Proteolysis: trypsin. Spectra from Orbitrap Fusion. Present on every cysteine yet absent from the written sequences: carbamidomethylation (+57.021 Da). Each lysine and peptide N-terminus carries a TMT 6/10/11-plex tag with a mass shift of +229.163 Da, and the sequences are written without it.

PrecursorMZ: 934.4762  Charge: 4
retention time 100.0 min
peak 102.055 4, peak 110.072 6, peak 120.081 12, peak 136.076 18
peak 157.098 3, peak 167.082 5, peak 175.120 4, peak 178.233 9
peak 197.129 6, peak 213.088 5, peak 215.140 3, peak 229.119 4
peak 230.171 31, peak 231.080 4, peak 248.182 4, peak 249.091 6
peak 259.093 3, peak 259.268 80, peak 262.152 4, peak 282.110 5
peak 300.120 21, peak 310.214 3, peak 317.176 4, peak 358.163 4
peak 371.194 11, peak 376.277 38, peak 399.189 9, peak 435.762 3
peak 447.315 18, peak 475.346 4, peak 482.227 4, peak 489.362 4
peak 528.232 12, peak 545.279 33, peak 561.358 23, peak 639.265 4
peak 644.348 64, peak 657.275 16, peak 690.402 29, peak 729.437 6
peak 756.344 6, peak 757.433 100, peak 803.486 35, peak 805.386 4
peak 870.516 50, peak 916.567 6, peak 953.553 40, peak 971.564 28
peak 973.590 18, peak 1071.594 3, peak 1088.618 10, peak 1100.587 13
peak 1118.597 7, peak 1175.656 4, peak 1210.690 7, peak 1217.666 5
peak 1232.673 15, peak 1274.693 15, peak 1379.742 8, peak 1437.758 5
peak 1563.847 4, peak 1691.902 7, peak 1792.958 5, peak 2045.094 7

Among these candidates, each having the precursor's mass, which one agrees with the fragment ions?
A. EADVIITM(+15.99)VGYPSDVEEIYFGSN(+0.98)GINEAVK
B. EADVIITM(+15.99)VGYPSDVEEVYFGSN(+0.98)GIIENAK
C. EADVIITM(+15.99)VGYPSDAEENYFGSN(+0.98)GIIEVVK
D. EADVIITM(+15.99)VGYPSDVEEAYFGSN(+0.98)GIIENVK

EADVIITM(+15.99)VGYPSDVEEVYFGSN(+0.98)GIIENAK, candidate B. Matched ions (b and y): 11 for A, 20 for B, 11 for C and 11 for D.

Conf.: 99%
Explained peaks: 102.055 = Imm-E, 120.081 = Imm-F, 136.076 = Imm-Y, 157.098 = internal-VG, 197.129 = internal-IT-H2O, 215.140 = internal-IT, 229.119 = internal-VE, 230.171 = whole tag, 231.080 = internal-TM(+15.99)-H2O, 249.091 = internal-TM(+15.99), 259.093 = internal-EE, 282.110 = internal-PSD-H2O, 300.120 = internal-PSD, 358.163 = internal-VEE, 376.277 = y1, 399.189 = internal-PSDV, 447.315 = y2, 528.232 = internal-PSDVE, 545.279 = b3, 561.358 = y3, 644.348 = b4, 657.275 = internal-PSDVEE, 690.402 = y4, 729.437 = a5, 757.433 = b5, 803.486 = y5, 870.516 = b6, 916.567 = y6, 953.553 = b7-H2O, 971.564 = b7, 973.590 = y7, 1071.594 = y8-NH3, 1088.618 = y8, 1100.587 = b8-H2O, 1118.597 = b8, 1175.656 = y9, 1210.690 = b10-CH4SO, 1217.666 = b9, 1232.673 = y10, 1274.693 = b10, 1379.742 = y11, 1437.758 = b11